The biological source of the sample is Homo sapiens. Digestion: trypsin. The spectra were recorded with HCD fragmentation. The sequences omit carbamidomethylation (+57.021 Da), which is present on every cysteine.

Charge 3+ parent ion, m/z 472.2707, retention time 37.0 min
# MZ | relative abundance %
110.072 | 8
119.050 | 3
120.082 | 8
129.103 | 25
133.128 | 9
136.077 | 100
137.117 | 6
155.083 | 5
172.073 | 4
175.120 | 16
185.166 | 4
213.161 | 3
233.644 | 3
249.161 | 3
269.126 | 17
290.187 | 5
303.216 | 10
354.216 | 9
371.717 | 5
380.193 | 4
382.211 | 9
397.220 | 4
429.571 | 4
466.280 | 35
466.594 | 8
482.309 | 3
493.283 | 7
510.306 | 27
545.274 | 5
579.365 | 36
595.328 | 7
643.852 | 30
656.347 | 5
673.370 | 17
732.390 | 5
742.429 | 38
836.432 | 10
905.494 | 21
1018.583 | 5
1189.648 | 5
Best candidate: KPGNIYYLYKR (almost certain)
Formula: C68H103N17O16
Calculated monoisotopic mass: 1413.7769 Da
Precursor error: +9.5 ppm
Intensity explained: 84%
Bonds covered: 9 of 10
Protein's organism: Homo sapiens
Observed mass: 1413.790 Da
Interpreted peaks:
* 136.077 = imm Y
* 155.083 = internal PG
* 172.073 = internal GN
* 175.120 = y1+
* 233.644 = y3++
* 269.126 = internal PGN
* 290.187 = y4++
* 303.216 = y2+
* 371.717 = y5++
* 380.193 = b4-NH3+
* 382.211 = internal PGNI
* 397.220 = b4+
* 429.571 = y10+++
* 466.280 = y3+
* 466.594 = precursor-NH3+++
* 482.309 = a5+
* 493.283 = b5-NH3+
* 510.306 = b5+
* 545.274 = internal PGNIY
* 579.365 = y4+
* 595.328 = y9++
* 643.852 = y10++
* 656.347 = b6-NH3+
* 673.370 = b6+
* 742.429 = y5+
* 836.432 = b7+
* 905.494 = y6+
* 1018.583 = y7+
* 1189.648 = y9+